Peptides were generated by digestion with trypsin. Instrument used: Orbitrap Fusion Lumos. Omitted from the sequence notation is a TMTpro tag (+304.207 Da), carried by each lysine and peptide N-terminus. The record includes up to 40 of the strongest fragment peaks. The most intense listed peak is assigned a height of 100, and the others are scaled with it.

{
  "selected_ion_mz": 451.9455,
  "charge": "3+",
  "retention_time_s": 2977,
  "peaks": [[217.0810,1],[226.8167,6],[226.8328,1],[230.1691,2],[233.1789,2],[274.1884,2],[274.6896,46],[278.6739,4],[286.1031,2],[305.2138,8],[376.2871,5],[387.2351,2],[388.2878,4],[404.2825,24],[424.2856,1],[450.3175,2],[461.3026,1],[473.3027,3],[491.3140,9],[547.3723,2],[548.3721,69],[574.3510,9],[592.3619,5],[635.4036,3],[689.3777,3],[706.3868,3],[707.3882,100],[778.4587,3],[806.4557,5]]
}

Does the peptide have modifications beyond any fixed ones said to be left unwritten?
Modifications to report: none.

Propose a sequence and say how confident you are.
- VSTDVPK | 98%

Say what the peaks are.
mz,ion
217.0810,int. TD
274.6896,y2^2
305.2138,whole tag
376.2871,a1
404.2825,b1
473.3027,b2-18
491.3140,b2
548.3721,y2
574.3510,b3-18
592.3619,b3
689.3777,b4-18
707.3882,b4
778.4587,a5
806.4557,b5

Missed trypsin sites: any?
No site was missed.

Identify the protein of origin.
Type 2 DNA topoisomerase 6 subunit B (top6B, Q6MJB6), residues 220 to 226.

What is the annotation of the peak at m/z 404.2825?
m/z 404.2825, ion b1, the first residue (V), charge 1+.

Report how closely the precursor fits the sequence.
Compared with the calculated m/z (451.9460), the error amounts to -1.0 ppm.